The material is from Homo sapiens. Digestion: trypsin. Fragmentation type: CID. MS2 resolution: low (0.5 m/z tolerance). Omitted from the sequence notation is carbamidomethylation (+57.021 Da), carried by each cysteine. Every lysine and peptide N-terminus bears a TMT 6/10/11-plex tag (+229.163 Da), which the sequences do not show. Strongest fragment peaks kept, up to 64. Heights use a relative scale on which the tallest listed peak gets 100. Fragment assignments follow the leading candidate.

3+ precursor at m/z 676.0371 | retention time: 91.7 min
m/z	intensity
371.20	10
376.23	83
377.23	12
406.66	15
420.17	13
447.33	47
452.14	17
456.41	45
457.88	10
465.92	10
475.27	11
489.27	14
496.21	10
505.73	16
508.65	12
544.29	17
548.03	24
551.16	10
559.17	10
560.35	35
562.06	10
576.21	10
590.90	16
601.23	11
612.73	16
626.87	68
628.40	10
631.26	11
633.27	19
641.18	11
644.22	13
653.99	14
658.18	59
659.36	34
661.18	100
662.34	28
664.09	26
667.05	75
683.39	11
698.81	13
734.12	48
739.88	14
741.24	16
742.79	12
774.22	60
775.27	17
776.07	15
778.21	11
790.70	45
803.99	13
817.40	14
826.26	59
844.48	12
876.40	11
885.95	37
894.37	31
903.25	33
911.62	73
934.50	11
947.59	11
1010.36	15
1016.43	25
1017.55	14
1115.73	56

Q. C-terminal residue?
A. Arginine [R].

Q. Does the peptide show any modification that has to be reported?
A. No modification to report.

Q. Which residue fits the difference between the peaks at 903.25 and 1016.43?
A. The step is 113.18; leucine or isoleucine (L/I) has residue mass 113.08 and matches it.

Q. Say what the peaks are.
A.
420.17: y4
548.03: y5
661.18: y6
774.22: y7
456.41: y8 2+
1010.36: y9
505.73: y9 2+
562.06: y10 2+
601.23: b3
903.25: b6
1016.43: b7
626.87: b9 2+
683.39: b10 2+
739.88: b11 2+
803.99: b12 2+
644.22: y6-NH3 or a4
662.34: y6 isotope
775.27: y7 isotope
1017.55: b7 isotope

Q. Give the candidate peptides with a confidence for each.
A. EELACALVHILQSTGR
Est. probability: 0.99
Other contenders: none

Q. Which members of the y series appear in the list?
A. y4, y5, y6, y7, y8, y9 and y10.

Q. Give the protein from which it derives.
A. Ras GTPase-activating protein nGAP (RASAL2, Q9UJF2), residues 329 to 344.

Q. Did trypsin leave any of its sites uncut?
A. Missed sites: 0.